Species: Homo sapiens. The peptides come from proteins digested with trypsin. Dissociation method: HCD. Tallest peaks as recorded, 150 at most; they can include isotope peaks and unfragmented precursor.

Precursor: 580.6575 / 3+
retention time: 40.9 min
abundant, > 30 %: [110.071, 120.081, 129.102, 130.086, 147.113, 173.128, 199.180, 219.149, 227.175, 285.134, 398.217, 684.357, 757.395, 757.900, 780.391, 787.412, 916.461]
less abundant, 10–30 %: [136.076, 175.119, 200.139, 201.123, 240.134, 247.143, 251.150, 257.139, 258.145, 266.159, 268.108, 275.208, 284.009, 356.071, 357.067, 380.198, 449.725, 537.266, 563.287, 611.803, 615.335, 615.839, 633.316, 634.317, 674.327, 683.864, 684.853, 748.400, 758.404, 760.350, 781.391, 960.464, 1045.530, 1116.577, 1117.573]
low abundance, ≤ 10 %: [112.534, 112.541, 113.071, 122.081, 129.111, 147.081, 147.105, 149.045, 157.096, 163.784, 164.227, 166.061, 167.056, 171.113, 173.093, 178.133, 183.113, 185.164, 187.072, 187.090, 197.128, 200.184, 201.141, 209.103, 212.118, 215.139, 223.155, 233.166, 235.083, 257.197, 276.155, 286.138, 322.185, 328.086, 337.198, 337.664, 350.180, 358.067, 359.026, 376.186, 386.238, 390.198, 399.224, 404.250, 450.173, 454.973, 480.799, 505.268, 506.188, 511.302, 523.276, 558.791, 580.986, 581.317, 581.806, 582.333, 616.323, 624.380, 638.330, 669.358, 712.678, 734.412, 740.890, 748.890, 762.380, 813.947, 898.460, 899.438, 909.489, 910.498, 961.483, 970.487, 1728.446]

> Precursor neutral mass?
Multiplying (m/z − 1.00728) by 3 gives a neutral mass of 1738.951 Da.

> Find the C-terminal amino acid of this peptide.
Lysine, K.

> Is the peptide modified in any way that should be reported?
No modifications to list.

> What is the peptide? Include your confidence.
LLFHLAHKFNDEKK
Match confidence: very strong
Other possibilities: n/a

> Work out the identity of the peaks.
110.071 H immonium, 120.081 F immonium, 129.102 y1-H2O, 130.086 y1-NH3, 147.113 y1, 199.180 a2, 200.184 a2 M+1, 227.175 b2, 257.197 y2-H2O, 275.208 y2, 322.185 int HLA, 337.198 int AHK, 386.238 y3-H2O, 398.217 int LFH, 399.224 int LFH M+1, 404.250 y3, 480.799 b8++, 505.268 y12+++, 506.188 int FNDE, 511.302 b4, 523.276 y8++, 558.791 y9++, 615.335 y10++, 615.839 y10++ M+1, 624.380 b5, 633.316 y5, 683.864 y11++, 748.400 y12-H2O++, 748.890 y12-NH3++, 757.395 y12++, 757.900 y12++ M+1, 758.404 y12++ M+2, 762.380 y6-H2O, 780.391 y6, 781.391 y6 M+1, 813.947 y13++, 1045.530 y8, 1116.577 y9, 1117.573 y9 M+1